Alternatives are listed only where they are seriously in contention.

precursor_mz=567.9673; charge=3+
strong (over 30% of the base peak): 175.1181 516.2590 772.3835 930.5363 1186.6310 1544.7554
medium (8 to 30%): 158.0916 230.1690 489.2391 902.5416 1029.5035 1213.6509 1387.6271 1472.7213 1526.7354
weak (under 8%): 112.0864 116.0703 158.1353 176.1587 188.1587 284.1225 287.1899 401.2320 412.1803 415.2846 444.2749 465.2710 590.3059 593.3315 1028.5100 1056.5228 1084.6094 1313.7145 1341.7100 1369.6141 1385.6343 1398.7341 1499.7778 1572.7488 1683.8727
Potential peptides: {"[TMT6plex]-GNDGK[TMT6plex]PGEQGER": "99%"}
Modifications: a TMT 6/10/11-plex tag on the N-terminus and a TMT 6/10/11-plex tag on K5
Formula: C64[13C]8H118N20[15N]2O25
Theoretical neutral mass: 1700.8848 Da
Precursor mass error: -2.7 ppm
Matched intensity: 55%
Bond coverage: 9 of 11
Source protein: Fibrillar collagen NC1 domain-containing protein (NEMVEDRAFT_v1g80945, A7RG67)
Location: 168-179
Taxon: Nematostella vectensis
Peaks accounted for:
112.0864  immonium R-NH3
158.0916  y1-NH3
175.1181  y1
230.1690  whole tag
284.1225  int. PGE
287.1899  b1
401.2320  b2
412.1803  int. PGEQ
415.2846  int. GK[TMT6plex]
489.2391  y4
516.2590  b3
902.5416  a5
930.5363  b5
1084.6094  b7
1186.6310  y9
1213.6509  b8
1313.7145  a9
1341.7100  b9
1398.7341  b10

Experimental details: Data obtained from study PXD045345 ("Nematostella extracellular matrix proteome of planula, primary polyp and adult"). Organism(s): Nematostella vectensis. Sample details: material: decellularized mesoglea (extracellular matrix). For digestion, trypsin was used. Instrument | Q Exactive.